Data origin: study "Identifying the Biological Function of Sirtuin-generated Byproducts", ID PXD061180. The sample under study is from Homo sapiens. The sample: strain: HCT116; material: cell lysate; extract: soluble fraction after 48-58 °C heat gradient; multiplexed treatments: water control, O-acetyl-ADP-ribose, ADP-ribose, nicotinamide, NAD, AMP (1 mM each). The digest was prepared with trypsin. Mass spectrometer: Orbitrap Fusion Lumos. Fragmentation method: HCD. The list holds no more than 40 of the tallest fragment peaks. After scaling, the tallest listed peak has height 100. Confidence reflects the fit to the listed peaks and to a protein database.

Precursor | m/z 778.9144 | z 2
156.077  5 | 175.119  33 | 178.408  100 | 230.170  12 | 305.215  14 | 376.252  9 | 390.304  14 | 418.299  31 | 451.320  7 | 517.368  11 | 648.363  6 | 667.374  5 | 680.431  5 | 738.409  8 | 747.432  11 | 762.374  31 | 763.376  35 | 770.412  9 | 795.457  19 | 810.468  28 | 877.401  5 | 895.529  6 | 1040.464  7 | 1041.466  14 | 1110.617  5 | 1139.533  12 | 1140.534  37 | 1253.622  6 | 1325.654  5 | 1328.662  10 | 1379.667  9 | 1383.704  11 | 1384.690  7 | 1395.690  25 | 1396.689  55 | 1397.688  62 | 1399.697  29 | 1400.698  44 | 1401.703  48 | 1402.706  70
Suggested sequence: (tmtpro)-IVYDVSGAASDR (more likely than not)
Measured neutral mass: 1555.814 Da
Labelled peaks: y(1)+ at 175.12; whole tag at 305.22; a(1)+ at 390.30; b(1)+ at 418.30; b(2)+ at 517.37; b(3)+ at 680.43; y(8)+ at 762.37; b(4)+ at 795.46; y(9)+ at 877.40; y(10)+ at 1040.46; y(11)+ at 1139.53